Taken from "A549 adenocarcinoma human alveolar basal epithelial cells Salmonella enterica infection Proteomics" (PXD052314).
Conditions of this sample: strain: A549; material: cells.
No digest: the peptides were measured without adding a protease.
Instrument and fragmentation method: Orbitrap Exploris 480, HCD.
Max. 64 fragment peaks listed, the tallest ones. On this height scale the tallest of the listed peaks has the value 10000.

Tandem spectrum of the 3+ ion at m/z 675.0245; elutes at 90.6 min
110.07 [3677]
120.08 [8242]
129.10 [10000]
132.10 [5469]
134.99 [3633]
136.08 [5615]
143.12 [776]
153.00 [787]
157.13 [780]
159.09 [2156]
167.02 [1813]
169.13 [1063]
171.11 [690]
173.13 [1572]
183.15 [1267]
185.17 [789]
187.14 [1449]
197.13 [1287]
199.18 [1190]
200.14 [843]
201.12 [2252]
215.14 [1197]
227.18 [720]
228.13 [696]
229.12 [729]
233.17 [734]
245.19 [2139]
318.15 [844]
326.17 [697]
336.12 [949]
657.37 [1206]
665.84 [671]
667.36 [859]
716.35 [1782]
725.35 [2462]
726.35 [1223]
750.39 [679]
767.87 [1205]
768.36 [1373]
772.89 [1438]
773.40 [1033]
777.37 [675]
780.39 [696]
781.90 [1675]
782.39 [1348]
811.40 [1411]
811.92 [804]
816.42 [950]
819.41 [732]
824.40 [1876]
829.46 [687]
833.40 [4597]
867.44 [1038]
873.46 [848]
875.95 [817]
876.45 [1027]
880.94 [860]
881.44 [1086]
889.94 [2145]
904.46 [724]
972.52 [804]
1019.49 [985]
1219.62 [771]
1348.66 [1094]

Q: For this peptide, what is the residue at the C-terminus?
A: Leucine or isoleucine (L/I)

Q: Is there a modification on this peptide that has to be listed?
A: Negative.

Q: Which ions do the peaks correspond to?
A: y1 +L (132.10), y2 +L (245.19), b3 +GDY (336.12), b9 (1019.49), b11 +SL (1219.62), b12 +E (1348.66), b13^2 +T (725.35), b14^2 +I (781.90), b15^2 +C (833.40), b16^2 +L (889.94), y2-18 (227.18), b13-18^2 (716.35), b14-18^2 (772.89), b15-18^2 (824.40), b16-18^2 (880.94), b16-17^2 (881.44), internal TIC (318.15), imm(Y) (136.08)

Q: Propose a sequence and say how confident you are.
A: GDYVDRGKQSLETICLLL
Assignment confidence: 99%
Alternative assignments: -